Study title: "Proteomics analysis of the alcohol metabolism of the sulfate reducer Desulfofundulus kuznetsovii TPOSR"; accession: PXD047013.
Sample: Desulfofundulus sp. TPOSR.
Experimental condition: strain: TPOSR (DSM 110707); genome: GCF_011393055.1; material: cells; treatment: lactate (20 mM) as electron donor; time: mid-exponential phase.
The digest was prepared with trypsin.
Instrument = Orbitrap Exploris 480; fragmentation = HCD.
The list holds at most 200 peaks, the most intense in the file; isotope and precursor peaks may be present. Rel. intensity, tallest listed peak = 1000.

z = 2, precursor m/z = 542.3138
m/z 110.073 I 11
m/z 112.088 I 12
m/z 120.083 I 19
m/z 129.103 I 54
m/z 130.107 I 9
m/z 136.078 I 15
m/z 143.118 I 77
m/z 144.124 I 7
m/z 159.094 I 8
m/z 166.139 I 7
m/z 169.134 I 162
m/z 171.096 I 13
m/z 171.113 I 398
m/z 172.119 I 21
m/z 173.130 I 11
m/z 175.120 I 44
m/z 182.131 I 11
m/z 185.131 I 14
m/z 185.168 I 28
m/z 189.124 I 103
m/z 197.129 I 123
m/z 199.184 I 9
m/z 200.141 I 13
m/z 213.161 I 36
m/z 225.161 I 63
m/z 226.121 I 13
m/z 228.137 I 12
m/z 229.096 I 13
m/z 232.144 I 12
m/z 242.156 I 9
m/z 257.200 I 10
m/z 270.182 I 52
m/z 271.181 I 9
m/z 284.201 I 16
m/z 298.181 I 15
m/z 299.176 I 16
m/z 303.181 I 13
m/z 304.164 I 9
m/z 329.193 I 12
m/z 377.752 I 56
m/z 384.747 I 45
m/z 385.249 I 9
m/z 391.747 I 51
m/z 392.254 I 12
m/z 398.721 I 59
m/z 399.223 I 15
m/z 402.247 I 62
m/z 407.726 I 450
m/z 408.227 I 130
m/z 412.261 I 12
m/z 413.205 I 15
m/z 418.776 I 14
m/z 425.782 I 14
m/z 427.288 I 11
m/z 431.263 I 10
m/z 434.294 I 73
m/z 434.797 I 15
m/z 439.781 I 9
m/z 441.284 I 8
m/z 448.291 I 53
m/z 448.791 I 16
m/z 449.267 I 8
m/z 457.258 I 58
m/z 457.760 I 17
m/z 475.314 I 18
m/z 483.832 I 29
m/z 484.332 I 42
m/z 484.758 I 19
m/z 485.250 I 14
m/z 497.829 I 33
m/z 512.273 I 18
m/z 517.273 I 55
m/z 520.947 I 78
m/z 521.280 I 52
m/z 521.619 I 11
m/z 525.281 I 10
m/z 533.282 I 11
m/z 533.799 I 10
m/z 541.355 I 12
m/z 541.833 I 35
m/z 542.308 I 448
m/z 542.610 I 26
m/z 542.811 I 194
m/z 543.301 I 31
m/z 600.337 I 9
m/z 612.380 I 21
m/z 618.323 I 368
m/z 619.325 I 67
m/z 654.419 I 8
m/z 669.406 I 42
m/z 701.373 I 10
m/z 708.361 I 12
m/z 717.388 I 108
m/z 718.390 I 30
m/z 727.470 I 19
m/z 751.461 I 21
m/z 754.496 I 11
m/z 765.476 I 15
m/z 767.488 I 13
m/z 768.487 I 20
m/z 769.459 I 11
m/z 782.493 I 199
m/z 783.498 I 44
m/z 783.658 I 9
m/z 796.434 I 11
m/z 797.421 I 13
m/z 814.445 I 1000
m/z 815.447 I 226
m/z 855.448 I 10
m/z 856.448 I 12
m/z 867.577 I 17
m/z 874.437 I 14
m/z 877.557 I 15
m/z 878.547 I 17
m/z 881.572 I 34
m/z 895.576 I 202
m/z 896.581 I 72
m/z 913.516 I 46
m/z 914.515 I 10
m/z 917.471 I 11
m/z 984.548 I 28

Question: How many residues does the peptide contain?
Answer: It has 11 residues.

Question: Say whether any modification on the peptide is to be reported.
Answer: No.

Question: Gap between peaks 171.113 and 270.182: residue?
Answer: The spacing of 99.069 matches valine (V), whose residue mass is 99.068.

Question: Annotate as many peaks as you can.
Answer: 175.12 = y_1 +R | 232.14 = y_2 +G | 303.18 = y_3 +A | 402.25 = y_4 +V | 517.27 = y_5 +D | 618.32 = y_6 +T | 717.39 = y_7 +V | 814.45 = y_8 +P | 407.73 = y_8++ | 913.52 = y_9 +V | 457.26 = y_9++ | 984.55 = y_10 +A | 171.11 = b_2 +VA | 270.18 = b_3 +V | 796.43 = y_8-H2O | 797.42 = y_8-NH3 | 398.72 = y_8-H2O++ | 448.29 = b_5-H2O | 143.12 = a_2 | 533.80 = prec-NH3++ | 169.13 = internal VP-CO | 197.13 = internal VP | 228.14 = internal VAG | 413.21 = internal PVTD | 512.27 = internal PVTDV | 112.09 = immonium R-NH3 | 399.22 = y_8-H2O++ 13C | 408.23 = y_8++ 13C | 457.76 = y_9++ 13C | 619.33 = y_6 13C | 718.39 = y_7 13C | 815.45 = y_8 13C | 914.52 = y_9 13C

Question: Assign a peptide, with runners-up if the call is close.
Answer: VAVPVTDVAGR
Assignment confidence: secure, 99%
Close rivals: none